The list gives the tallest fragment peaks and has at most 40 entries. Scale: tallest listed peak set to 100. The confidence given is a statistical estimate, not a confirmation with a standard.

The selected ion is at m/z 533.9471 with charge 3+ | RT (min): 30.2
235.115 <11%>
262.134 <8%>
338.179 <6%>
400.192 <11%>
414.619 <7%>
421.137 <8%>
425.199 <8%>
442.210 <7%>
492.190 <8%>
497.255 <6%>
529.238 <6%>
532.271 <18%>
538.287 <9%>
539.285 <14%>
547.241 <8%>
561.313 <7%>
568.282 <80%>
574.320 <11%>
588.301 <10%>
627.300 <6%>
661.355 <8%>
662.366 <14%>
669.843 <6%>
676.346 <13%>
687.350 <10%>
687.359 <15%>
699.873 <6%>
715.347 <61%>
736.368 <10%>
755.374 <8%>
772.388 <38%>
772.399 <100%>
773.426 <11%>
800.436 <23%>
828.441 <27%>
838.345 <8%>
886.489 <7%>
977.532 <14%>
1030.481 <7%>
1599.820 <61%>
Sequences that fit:
1. RNEPAFLPHIYDK 0.99
Modifications: none; Theoretical neutral mass: 1598.8205 Da; Error: -0.7 ppm; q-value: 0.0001; Organism: Caulobacter vibrioides; Measured neutral mass: 1598.819 Da; Order taken from the database: R1-E3, D12-K13
Marked peaks: 772.399 y6, 568.282 b5, 715.347 b6, 1599.820 precursor, 828.441 b7, 800.436 a7, 687.359 a6, 400.192 b3, 538.287 y4, 755.374 y6-NH3, 425.199 y3, 497.255 b4, 529.238 int(HIYD), 669.843 b11 2+, 338.179 y5 2+

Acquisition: Sample species: Caulobacter vibrioides NA1000. Sample conditions: strain: NA1000; medium: PYE. The protease here was trypsin. What were the spectra measured on? timsTOF Pro.